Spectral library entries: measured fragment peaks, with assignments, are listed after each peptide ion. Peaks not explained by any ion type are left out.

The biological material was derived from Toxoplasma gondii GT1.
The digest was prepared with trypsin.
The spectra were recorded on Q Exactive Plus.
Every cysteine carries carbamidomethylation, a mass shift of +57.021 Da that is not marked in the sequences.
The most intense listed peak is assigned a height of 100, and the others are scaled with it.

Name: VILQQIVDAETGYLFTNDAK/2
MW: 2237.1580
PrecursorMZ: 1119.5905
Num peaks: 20
185.16 23 a2
213.16 100 b2
218.15 17 y2
242.15 60 int LQ
257.12 27 int QQ
326.24 24 b3
370.21 83 int LQQ
483.29 16 int ILQQ
548.27 63 y5
565.34 18 b5-17
582.36 51 b5
695.33 19 y6
695.44 23 b6
808.42 55 y7
1028.49 18 y9
1129.56 52 y10
1329.63 59 y12
1444.66 67 y13
1543.71 69 y14
1656.79 32 y15
Reliability: 0.99

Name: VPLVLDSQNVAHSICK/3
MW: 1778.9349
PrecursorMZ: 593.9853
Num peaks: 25
129.10 58 y1-18
130.09 34 y1-17
147.11 46 y1
169.13 64 a2
197.13 83 b2
307.14 65 y2
310.21 95 b3
420.23 14 y3
507.26 35 y4
520.26 14 y9-17^2
560.96 38 y15^3
572.28 33 y10^2
629.80 47 y11^2
644.31 72 y5
677.83 12 y12-17^2
678.33 12 y12-17^2+i
686.34 100 y12^2
715.35 97 y6
728.39 14 b14-18^2
735.87 98 y13^2
792.41 36 y14^2
814.43 12 y7
928.47 39 y8
1258.58 37 y11
1371.67 13 y12
Reliability: 0.99

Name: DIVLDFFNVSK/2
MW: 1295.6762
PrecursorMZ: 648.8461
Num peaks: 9
120.08 63 immonium F
129.10 38 y1-18
147.11 10 y1
201.12 100 a2
229.12 58 b2
328.18 17 b3
741.38 14 y6
856.41 12 y7
969.49 14 y8
Reliability: 0.99

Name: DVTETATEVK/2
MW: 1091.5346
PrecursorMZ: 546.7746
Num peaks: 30
84.05 6 immonium E-18
84.08 6 immonium K-17
88.04 3 a1
102.06 3 immonium E
129.10 10 y1-18
130.09 3 y1-17
147.11 9 y1
173.09 3 int TA
187.11 100 a2
203.10 10 int TE-28
213.09 3 int TE-18
215.10 28 b2
231.10 15 int TE
246.18 11 y2
298.14 5 b3-18
314.13 2 int TET-18
316.15 5 b3
332.14 2 int TET
357.21 3 y3-18
375.22 3 y3
403.18 3 int TETA
427.18 2 b4-18
430.72 6 y8-18^2
476.27 8 y4
537.77 2 precursor-18^2
648.35 28 y6
759.39 4 y7-18
777.40 12 y7
860.44 4 y8-18
878.44 30 y8
Reliability: 0.99